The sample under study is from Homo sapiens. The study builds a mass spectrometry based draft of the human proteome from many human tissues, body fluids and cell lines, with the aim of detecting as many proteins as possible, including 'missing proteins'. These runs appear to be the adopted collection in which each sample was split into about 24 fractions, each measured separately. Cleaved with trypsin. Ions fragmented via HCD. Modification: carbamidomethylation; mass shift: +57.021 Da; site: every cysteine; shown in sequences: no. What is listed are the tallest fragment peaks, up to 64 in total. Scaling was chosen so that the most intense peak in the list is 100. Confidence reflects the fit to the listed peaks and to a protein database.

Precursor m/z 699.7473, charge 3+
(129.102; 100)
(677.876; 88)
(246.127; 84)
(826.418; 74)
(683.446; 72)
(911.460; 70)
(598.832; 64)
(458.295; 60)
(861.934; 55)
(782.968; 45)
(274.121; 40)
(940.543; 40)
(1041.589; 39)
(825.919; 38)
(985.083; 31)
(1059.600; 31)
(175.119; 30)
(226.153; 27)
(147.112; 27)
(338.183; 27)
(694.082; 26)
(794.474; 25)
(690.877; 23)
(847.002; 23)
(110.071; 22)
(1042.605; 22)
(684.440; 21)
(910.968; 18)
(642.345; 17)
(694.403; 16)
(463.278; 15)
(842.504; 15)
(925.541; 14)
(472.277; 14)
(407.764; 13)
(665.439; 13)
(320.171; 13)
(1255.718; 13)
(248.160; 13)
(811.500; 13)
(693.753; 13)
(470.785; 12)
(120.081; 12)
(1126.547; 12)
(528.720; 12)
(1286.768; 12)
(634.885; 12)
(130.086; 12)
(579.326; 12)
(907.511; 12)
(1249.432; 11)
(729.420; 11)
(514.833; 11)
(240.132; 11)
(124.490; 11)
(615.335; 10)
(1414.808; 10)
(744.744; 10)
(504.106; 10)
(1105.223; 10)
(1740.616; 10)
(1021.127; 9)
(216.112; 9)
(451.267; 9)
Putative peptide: KFEKPVLTLTEQPKPLTK (prob. 99%)
Calculated monoisotopic mass: 2096.2245 Da | Precursor mass error: -2.1 ppm | Share of listed intensity explained: 40% | Cleavages seen: 13 of 17 | Source protein: GATOR2 complex protein MIOS (MIOS, Q9NXC5) | Measured neutral mass: 2096.220 Da
Peak labels:
ion	m/z
y1-H2O	129.102
y6	683.446
y4	458.295
y14^2	782.968
y8	940.543
y9	1041.589
y17^2	985.083
y1	147.112
prec-NH3^3	694.082
y7-NH3	794.474
y15^2	847.002
b8-H2O^2	463.278
b7	842.504
b16^2	925.541
b8^2	472.277
y6-H2O	665.439
y11	1255.718
y2	248.160
y7	811.500
prec-H2O^3	693.753
Imm-F	120.081
y1-NH3	130.086
b6	729.420
b12	1414.808
internal-QPKP	451.267